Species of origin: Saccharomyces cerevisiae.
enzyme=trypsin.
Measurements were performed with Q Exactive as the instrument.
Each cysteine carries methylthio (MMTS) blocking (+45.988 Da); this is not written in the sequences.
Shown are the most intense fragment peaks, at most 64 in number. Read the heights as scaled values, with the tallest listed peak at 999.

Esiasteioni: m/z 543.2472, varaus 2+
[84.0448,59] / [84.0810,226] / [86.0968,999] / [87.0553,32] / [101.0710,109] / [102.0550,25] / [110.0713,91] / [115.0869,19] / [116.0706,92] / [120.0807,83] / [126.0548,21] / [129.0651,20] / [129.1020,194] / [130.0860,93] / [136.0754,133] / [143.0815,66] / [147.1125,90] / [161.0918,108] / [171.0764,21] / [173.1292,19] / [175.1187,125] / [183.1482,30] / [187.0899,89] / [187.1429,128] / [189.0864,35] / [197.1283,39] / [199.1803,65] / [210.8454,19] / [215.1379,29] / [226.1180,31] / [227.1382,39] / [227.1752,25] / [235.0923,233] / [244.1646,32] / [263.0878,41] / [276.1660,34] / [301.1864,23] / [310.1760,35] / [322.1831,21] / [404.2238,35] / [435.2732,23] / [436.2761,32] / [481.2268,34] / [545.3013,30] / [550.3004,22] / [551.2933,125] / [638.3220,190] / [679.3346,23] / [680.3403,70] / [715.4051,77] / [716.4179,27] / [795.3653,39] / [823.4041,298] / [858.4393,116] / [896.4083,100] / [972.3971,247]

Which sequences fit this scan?
1. ICGQSFQTR [0.99]

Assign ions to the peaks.
86.0968 is imm(L/I), 823.4041 is y7+, 972.3971 is y8+, 235.0923 is a2+, 638.3220 is y5+, 551.2933 is y4+, 175.1187 is y1+, 101.0710 is imm(Q), 120.0807 is imm(F), 84.0448 is imm(Q-NH3), 263.0878 is b2+, 404.2238 is y3+, 276.1660 is y2+

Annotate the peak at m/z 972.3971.
m/z 972.3971 is labelled y8+, which refers to the last 8 residues (CGQSFQTR), charge 1+.